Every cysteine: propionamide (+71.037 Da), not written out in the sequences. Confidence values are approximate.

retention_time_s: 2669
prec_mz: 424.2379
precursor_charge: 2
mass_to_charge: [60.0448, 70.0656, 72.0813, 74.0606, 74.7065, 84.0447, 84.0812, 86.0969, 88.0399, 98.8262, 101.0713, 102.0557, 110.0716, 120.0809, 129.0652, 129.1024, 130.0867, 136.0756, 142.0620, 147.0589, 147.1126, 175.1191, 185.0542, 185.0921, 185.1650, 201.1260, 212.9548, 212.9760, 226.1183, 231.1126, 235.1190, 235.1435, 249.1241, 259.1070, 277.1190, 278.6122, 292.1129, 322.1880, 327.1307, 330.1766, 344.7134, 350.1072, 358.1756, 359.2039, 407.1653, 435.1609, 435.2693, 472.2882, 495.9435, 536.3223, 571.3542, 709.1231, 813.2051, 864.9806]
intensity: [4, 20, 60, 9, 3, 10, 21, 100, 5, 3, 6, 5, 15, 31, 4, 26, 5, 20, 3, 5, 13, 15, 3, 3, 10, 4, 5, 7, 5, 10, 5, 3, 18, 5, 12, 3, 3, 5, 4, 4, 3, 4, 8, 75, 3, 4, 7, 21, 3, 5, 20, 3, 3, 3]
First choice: EFVIPSR
Est. probability: 90%
Modifications: none | Molecular formula: C39H62N10O11 | Theoretical neutral mass: 846.4600 Da | Protein match: Aspartate--tRNA ligase, mitochondrial (DARS2, A6QPU5) | Residues: 222-228 | Taxon: Bos taurus
Peak assignments:
- 60.0448: S immonium
- 70.0656: P immonium
- 72.0813: V immonium
- 84.0447: E-H2O immonium
- 86.0969: L/I immonium
- 102.0557: a1+
- 120.0809: F immonium
- 175.1191: y1+
- 185.0921: int. PS
- 249.1241: a2+
- 259.1070: b2-H2O+
- 277.1190: b2+
- 358.1756: b3-H2O+
- 359.2039: y3+
- 472.2882: y4+
- 571.3542: y5+

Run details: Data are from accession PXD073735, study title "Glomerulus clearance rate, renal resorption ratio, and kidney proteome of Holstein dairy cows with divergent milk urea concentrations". The sample was taken from Bos taurus. Sample details: strain: German Holstein; material: kidney cortex and medulla; medium: total mixed ration, 15% crude protein. The peptides result from digestion with trypsin. Measurements were performed with Q Exactive HF as the instrument.